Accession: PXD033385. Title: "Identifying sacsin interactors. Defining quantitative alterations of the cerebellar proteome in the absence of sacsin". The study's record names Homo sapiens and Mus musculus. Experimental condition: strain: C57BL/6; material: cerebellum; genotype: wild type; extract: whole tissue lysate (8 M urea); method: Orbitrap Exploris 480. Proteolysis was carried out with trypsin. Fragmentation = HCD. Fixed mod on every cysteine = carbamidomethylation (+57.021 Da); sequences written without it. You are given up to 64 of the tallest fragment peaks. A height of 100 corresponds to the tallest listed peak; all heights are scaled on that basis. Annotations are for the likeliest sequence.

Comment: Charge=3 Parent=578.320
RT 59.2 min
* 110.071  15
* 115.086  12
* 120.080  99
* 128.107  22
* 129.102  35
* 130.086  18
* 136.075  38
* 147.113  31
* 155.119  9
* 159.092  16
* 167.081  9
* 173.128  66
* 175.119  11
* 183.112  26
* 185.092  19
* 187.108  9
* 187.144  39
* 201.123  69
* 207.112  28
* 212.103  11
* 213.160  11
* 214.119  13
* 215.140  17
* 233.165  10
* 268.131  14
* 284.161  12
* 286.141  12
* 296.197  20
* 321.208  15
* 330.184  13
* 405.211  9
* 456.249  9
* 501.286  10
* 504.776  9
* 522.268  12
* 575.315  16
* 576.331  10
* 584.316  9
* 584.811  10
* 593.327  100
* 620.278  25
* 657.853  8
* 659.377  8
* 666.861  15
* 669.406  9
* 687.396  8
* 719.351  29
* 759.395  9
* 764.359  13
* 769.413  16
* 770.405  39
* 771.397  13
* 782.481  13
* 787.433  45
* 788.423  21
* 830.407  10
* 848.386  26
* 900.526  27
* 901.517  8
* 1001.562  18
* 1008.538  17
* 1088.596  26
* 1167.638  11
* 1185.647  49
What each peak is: y1 +K at 147.113 | y6 at 576.331 | y7 +T[Dehydrated] at 659.377 | y8 +Q at 787.433 | y10 +TL at 1001.562 | y10^2+ at 501.286 | y11 +S at 1088.596 | y12 +P at 1185.647 | y12^2+ at 593.327 | y13^2+ +F at 666.861 | b2 +VT at 201.123 | y1-18 at 129.102 | y1-17 at 130.086 | y8-18 at 769.413 | y8-17 at 770.405 | y12-18 at 1167.638 | y12-18^2+ at 584.316 | y12-17^2+ at 584.811 | y13-18^2+ at 657.853 | b2-18 at 183.112 | b3-18 at 296.197 | a2 at 173.128 | internal PS-18 at 167.081 | internal PS at 185.092 | internal TL-28 at 187.144 | internal QT[Dehydrated] at 212.103 | internal TL at 215.140 | internal PST-18 at 268.131 | internal PST at 286.141 | imm F at 120.080
Call: VTLSFPSTLQT[Dehydrated]GTGTLK
Probability: 0.75
Alternative assignments: VTLSFPSTLQTGTGT[Dehydrated]LK (confidence 0.05); VTLSFPSTLQTGT[Dehydrated]GTLK (confidence 0.05)